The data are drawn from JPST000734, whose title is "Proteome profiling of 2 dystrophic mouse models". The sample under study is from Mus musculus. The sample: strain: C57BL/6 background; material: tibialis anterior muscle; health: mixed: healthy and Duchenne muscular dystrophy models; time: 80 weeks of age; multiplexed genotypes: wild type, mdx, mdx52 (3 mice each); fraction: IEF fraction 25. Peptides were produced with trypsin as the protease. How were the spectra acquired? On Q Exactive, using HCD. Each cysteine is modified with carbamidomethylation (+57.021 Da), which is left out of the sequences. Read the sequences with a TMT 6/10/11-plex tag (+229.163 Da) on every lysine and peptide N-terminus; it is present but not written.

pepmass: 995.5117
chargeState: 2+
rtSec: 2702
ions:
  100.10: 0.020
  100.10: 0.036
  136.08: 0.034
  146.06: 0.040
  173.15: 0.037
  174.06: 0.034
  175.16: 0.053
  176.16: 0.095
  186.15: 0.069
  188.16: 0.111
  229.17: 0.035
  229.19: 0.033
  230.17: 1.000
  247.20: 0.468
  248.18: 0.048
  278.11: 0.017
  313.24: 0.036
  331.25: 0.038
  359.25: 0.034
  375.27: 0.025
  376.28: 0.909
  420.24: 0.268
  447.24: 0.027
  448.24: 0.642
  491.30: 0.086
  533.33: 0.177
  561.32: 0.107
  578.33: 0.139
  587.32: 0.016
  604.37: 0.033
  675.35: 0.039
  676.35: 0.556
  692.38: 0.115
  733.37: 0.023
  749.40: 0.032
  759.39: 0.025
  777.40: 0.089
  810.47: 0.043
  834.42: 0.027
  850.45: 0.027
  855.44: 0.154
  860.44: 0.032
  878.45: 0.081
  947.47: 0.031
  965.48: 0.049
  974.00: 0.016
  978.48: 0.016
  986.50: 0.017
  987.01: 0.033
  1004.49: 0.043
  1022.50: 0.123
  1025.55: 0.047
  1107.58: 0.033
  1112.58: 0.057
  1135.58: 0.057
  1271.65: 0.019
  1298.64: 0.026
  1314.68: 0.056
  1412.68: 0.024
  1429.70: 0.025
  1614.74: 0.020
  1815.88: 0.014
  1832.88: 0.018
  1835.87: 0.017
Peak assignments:
230.17: intact tag
376.28: y1
448.24: b1
676.35: b3
420.24: a1
533.33: a2
855.44: y5
578.33: y3
1022.50: b7
692.38: y4
561.32: b2
777.40: b4
491.30: y2
878.45: b5
1112.58: y8
1135.58: b8
1314.68: y10
965.48: b6
1025.55: y7
1004.49: b7-H2O
675.35: y4-NH3
359.25: y1-NH3
136.08: imm Y
1107.58: a8
987.01: precursor-NH3(2+)
860.44: b5-H2O
749.40: a4
947.47: b6-H2O
850.45: a5
1298.64: b9
759.39: b4-H2O
1429.70: y11
1412.68: b10
1614.74: b12
278.11: int YN
Ranked matches:
#1 W[Dioxidation]IDTTSGIYNSDK - 0.90
Modified residues: dioxidation on W1 | Calculated monoisotopic mass: 1989.0097 Da | Precursor mass error: -0.4 ppm | Matched intensity: 78% | Backbone bonds with an ion: 12 of 12 | Organism: Mus musculus | Stretches of unproven order: none